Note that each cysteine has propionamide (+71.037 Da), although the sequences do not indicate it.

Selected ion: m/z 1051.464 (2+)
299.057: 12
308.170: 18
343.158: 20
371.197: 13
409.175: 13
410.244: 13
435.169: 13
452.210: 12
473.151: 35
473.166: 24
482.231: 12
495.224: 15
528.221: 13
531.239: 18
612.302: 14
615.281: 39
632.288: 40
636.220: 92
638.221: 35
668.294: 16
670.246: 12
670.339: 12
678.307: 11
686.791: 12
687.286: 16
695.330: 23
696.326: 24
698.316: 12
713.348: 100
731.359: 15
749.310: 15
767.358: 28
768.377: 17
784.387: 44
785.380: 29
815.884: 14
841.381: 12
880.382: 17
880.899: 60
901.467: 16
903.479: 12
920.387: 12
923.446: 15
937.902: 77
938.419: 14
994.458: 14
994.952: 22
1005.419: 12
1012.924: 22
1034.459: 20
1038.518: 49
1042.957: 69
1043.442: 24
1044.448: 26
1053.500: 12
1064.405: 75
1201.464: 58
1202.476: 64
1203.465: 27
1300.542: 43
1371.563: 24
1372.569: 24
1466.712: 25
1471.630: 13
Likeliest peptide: NLDSTTVAIHDEEIY[Phospho]CK [tentative]
Precursor neutral mass: 2100.913 Da
Ions assigned:
299.057: 12 [n/a]
308.170: 18 [n/a]
343.158: 20 [b3]
371.197: 13 [n/a]
409.175: 13 [n/a]
410.244: 13 [n/a]
435.169: 13 [n/a]
452.210: 12 [n/a]
473.151: 35 [n/a]
473.166: 24 [n/a]
482.231: 12 [n/a]
495.224: 15 [n/a]
528.221: 13 [n/a]
531.239: 18 [b5]
612.302: 14 [n/a]
615.281: 39 [n/a]
632.288: 40 [b6]
636.220: 92 [n/a]
638.221: 35 [n/a]
668.294: 16 [n/a]
670.246: 12 [n/a]
670.339: 12 [n/a]
678.307: 11 [n/a]
686.791: 12 [n/a]
687.286: 16 [n/a]
695.330: 23 [n/a]
696.326: 24 [n/a]
698.316: 12 [n/a]
713.348: 100 [b7-18]
731.359: 15 [b7]
749.310: 15 [n/a]
767.358: 28 [n/a]
768.377: 17 [n/a]
784.387: 44 [b8-18]
785.380: 29 [b8-17]
815.884: 14 [n/a]
841.381: 12 [n/a]
880.382: 17 [y14^2]
880.899: 60 [n/a]
901.467: 16 [n/a]
903.479: 12 [n/a]
920.387: 12 [n/a]
923.446: 15 [n/a]
937.902: 77 [y15^2]
938.419: 14 [n/a]
994.458: 14 [y16^2]
994.952: 22 [y16^2 M+1]
1005.419: 12 [n/a]
1012.924: 22 [n/a]
1034.459: 20 [n/a]
1038.518: 49 [n/a]
1042.957: 69 [parent-17^2]
1043.442: 24 [n/a]
1044.448: 26 [n/a]
1053.500: 12 [n/a]
1064.405: 75 [n/a]
1201.464: 58 [n/a]
1202.476: 64 [n/a]
1203.465: 27 [n/a]
1300.542: 43 [y9]
1371.563: 24 [y10]
1372.569: 24 [y10 M+1]
1466.712: 25 [n/a]
1471.630: 13 [n/a]

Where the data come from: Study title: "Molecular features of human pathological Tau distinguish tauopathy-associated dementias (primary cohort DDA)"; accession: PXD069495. organism=Homo sapiens. Sample details: material: cerebral cortex; clinical group: Alzheimer disease; extract: sarkosyl-insoluble fraction. The protease here was trypsin. The instrument in this experiment was timsTOF Pro.